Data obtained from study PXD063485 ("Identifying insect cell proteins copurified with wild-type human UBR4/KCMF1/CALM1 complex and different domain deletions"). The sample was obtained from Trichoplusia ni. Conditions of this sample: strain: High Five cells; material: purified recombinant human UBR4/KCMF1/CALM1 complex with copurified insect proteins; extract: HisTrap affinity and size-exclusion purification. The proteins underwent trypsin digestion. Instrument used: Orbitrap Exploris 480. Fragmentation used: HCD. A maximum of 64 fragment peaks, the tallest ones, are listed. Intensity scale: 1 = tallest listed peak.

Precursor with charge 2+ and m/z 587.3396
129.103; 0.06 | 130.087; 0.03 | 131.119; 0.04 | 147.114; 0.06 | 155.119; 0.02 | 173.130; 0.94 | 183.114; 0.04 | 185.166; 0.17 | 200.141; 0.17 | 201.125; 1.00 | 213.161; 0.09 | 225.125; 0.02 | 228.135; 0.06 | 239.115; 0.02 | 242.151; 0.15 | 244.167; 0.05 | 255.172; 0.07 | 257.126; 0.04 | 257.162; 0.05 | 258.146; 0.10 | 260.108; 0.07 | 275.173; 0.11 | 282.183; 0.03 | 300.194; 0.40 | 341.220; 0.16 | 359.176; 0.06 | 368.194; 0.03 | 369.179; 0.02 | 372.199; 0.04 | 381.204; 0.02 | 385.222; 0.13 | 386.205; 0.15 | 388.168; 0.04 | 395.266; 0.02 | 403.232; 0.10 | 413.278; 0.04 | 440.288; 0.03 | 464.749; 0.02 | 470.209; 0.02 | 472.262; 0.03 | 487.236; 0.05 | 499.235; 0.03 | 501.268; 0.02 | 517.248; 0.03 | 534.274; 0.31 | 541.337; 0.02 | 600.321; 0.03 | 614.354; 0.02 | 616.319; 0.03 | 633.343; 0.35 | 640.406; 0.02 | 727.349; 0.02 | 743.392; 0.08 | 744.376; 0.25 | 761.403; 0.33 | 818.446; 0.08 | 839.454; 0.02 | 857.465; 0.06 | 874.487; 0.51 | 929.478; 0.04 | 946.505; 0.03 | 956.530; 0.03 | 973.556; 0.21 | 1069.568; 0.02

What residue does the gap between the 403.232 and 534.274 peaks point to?
The gap equals 131.042 and corresponds to methionine (M), which has a residue mass of 131.040.

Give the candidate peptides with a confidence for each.
SLVLQVMQQK, very likely

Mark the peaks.
147.114 y1 +K; 275.173 y2 +Q; 403.232 y3 +Q; 534.274 y4 +M; 633.343 y5 +V; 761.403 y6 +Q; 381.204 y6 2+; 874.487 y7 +L; 973.556 y8 +V; 201.125 b2 +SL; 300.194 b3 +V; 413.278 b4 +L; 541.337 b5 +Q; 640.406 b6 +V; 129.103 y1-H2O; 130.087 y1-NH3; 257.162 y2-H2O; 258.146 y2-NH3; 385.222 y3-H2O; 386.205 y3-NH3; 517.248 y4-NH3; 616.319 y5-NH3; 744.376 y6-NH3; 857.465 y7-NH3; 956.530 y8-NH3; 183.114 b2-H2O; 282.183 b3-H2O; 395.266 b4-H2O; 173.130 a2; 185.166 LV-CO internal; 200.141 QV-CO internal; 213.161 LV internal; 228.135 QV internal; 242.151 LQ internal; 257.126 QQ internal; 260.108 MQ internal; 341.220 VLQ internal; 359.176 QVM internal; 388.168 MQQ internal; 440.288 VLQV internal; 472.262 LQVM internal; 487.236 QVMQ internal

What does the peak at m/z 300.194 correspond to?
m/z 300.194 = b3; the first 3 residues (SLV), charge 1+.